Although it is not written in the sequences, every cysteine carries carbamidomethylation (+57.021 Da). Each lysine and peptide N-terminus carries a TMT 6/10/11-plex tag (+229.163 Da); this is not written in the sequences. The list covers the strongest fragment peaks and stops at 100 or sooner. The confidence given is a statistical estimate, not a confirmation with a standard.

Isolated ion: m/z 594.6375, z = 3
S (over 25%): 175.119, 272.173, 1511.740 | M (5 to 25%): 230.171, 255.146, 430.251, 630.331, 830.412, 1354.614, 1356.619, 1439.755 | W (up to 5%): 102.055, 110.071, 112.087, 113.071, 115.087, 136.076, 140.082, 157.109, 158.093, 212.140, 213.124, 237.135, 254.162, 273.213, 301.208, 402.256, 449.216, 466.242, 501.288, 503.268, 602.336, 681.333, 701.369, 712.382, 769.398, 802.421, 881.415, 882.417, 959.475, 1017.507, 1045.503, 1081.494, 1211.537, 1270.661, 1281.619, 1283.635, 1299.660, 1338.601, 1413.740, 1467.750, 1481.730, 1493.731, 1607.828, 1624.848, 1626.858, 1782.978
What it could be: {"AEAEAEAGSPRPDPR": "99%"}
Mods: only the fixed ones
Chemical formula: C71[13C]4H121N22[15N]O27
Share of listed intensity explained: 59%
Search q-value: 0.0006
Residues the ladder does not order: A7-S9, P10-D13
Explained peaks: 175.119 is y1, 272.173 is y2, 1281.619 is y12, 301.208 is b1, 430.251 is b2, 501.288 is b3, 630.331 is b4, 701.369 is b5, 830.412 is b6, 1045.503 is b9, 157.109 is y1-H2O, 158.093 is y1-NH3, 254.162 is y2-H2O, 255.146 is y2-NH3, 466.242 is y4-H2O, 273.213 is a1, 402.256 is a2, 602.336 is a4, 802.421 is a6, 1017.507 is a9, 102.055 is imm E, 112.087 is imm R-NH3, 230.171 is tag ion

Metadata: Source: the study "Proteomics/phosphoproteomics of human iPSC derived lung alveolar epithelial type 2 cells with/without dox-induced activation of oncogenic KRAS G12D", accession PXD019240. Species: Homo sapiens. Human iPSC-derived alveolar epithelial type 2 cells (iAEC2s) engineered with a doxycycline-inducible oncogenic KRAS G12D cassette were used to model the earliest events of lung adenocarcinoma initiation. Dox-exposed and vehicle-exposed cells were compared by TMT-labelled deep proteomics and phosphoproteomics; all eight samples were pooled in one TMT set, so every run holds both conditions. The sample was digested using trypsin. The instrument used was Q Exactive HF-X. Fragment m/z values are singly charged equivalents where a charge could be assigned, and as recorded otherwise.